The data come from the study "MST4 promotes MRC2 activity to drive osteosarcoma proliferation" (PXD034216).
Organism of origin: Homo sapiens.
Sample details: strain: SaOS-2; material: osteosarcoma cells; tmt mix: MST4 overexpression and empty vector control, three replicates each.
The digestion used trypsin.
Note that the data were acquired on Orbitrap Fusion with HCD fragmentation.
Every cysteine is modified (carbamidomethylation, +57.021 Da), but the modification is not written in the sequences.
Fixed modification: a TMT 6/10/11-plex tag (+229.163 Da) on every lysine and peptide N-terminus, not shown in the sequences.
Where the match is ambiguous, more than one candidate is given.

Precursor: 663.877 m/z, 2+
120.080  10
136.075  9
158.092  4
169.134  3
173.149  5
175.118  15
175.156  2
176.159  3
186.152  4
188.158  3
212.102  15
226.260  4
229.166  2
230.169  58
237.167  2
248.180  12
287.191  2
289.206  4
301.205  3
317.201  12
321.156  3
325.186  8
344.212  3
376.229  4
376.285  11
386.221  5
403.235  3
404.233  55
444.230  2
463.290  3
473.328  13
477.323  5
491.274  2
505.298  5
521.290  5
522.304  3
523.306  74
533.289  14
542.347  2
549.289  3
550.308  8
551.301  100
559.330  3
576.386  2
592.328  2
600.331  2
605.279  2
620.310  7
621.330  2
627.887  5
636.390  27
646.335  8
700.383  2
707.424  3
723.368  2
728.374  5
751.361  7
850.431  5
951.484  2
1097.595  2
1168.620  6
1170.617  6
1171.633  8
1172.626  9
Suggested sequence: GGFEMVTK
Conf.: 0.90
Molecular formula: C54[13C]8H101N11[15N]2O16S | Calculated mass: 1325.7419 Da | Species: Homo sapiens | Order taken from the database: none
Fragment ions:
m/z 120.080: imm. F
m/z 230.169: cleaved tag
m/z 287.191: b1
m/z 344.212: b2
m/z 463.290: a3
m/z 477.323: y2
m/z 491.274: b3
m/z 576.386: y3
m/z 707.424: y4
m/z 723.368: a5
m/z 751.361: b5
m/z 850.431: b6
m/z 951.484: b7